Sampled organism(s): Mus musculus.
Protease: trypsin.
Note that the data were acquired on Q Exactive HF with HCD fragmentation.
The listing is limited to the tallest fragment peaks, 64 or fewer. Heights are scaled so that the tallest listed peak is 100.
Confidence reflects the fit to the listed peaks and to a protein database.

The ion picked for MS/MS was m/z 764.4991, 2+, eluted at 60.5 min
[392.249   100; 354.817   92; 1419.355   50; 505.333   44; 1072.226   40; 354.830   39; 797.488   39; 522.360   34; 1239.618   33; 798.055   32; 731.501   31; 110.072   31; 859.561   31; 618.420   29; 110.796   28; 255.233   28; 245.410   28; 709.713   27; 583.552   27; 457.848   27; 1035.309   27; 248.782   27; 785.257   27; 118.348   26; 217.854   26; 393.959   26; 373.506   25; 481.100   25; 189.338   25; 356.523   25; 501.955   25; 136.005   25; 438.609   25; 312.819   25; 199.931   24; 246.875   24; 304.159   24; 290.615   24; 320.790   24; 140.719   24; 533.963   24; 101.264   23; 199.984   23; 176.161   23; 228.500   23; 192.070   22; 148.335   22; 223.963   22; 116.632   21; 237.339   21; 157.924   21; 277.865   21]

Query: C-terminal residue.
Lysine (K).

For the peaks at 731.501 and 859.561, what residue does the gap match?
A difference of 128.060 is observed; it matches glutamine (Q), residue mass 128.059.

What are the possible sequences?
(tmtpro)-SLILQFAK(tmtpro) (0.99)

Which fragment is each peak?
392.25 (b1) | 505.33 (b2) | 797.49 (y4) | 522.36 (y2) | 731.50 (b4) | 859.56 (b5) | 618.42 (b3)

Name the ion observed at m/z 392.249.
It is b1 at m/z 392.249: the first residue (S), charge 1+.